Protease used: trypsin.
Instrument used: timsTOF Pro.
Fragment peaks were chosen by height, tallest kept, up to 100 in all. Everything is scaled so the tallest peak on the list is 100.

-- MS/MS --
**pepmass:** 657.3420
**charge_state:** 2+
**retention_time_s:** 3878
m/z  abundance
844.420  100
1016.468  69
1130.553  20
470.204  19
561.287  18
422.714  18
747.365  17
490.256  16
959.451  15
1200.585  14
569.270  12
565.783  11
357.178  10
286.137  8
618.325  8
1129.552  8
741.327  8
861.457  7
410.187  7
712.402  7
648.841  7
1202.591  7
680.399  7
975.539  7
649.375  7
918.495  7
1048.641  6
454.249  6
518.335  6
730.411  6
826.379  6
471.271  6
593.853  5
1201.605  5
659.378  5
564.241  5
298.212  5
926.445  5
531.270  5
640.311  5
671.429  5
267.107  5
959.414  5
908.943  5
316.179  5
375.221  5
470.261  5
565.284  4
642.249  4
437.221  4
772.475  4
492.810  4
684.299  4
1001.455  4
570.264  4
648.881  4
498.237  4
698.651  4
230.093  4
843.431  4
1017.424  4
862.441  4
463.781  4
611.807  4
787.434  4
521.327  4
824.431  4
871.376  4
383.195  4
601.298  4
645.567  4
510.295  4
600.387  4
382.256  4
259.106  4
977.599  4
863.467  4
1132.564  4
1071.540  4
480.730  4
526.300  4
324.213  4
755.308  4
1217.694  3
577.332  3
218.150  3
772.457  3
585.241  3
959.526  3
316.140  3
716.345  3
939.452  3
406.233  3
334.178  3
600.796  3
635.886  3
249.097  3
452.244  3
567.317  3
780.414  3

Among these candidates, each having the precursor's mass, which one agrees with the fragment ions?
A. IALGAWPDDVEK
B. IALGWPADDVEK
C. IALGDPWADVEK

C
b and y ion matches: 11 for A, 11 for B and 17 for C.

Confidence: secure
Fragment matches: 286.137 (internal-LGD), 298.212 (b_3), 357.178 (internal-ALGD), 375.221 (y_3), 383.195 (internal-LGDP), 422.714 (y_7^2), 452.244 (b_5-H2O), 470.204 (internal-DPWA), 470.261 (b_5), 490.256 (y_4), 561.287 (y_5), 565.284 (y_10^2), 567.317 (b_6), 569.270 (internal-PWADV), 600.796 (y_11^2), 601.298 (y_11^2 iso1), 747.365 (y_6), 824.431 (b_8), 844.420 (y_7), 939.452 (b_9), 959.451 (y_8), 1016.468 (y_9), 1129.552 (y_10), 1200.585 (y_11)